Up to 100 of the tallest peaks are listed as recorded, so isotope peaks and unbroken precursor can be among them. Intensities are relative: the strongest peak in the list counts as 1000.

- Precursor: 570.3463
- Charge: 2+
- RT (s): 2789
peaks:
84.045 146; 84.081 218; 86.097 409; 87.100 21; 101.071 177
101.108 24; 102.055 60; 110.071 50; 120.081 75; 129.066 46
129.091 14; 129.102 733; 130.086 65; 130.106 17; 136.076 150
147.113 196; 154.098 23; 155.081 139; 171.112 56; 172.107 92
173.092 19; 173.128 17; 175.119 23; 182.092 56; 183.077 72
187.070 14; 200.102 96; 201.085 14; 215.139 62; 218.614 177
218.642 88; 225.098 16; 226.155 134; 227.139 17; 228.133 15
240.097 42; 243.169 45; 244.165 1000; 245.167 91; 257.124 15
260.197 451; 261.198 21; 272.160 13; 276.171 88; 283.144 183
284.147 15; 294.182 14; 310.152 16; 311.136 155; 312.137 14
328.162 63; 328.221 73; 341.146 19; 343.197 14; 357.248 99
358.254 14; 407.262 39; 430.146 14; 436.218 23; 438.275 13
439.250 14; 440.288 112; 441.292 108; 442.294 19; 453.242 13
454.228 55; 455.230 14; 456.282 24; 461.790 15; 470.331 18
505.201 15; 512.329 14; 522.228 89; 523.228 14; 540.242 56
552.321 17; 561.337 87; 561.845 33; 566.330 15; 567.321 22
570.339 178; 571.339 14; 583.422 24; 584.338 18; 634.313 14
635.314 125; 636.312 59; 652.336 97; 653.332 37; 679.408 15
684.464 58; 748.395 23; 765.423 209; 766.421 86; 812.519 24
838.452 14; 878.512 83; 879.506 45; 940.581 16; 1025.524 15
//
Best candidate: QAQQTLLIPK - 0.90
Modifications: none | Monoisotopic mass: 1138.6710 Da | Mass error: +6.2 ppm | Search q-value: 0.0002 | Source protein: Uncharacterized protein, isoform A (Dmel\CG17127, Q9VKQ2) | Position in protein: 36-45 | Order not fixed by the main ion series: Q1-A2
Explained peaks: 84.05 immonium Q-NH3, 84.08 immonium K-NH3, 86.10 immonium L/I, 87.10 immonium L/I M+1, 101.07 a1, 101.11 immonium K, 129.10 y1-H2O, 130.09 y1-NH3, 130.11 y1-H2O M+1, 147.11 y1, 172.11 a2, 182.09 b2-H2O, 183.08 b2-NH3, 200.10 b2, 215.14 internal TL, 226.16 y2-H2O, 227.14 y2-NH3, 244.17 y2, 245.17 y2 M+1, 257.12 internal QQ, 310.15 b3-H2O, 311.14 b3-NH3, 312.14 b3-NH3 M+1, 328.16 b3, 328.22 internal TLL, 343.20 internal QTL, 357.25 y3, 358.25 y3 M+1, 456.28 internal QTLL, 461.79 y8-H2O²⁺, 470.33 y4, 540.24 b5-NH3, 561.34 p-H2O²⁺, 570.34 p²⁺, 583.42 y5, 652.34 b6-H2O, 684.46 y6, 765.42 b7-H2O, 766.42 b7-H2O M+1, 812.52 y7, 878.51 b8-H2O, 940.58 y8

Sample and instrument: The analysed material came from Drosophila melanogaster. Recorded for this sample: material: flight muscle. The protease used was trypsin. Spectra from Q Exactive HF, fragmentation method HCD.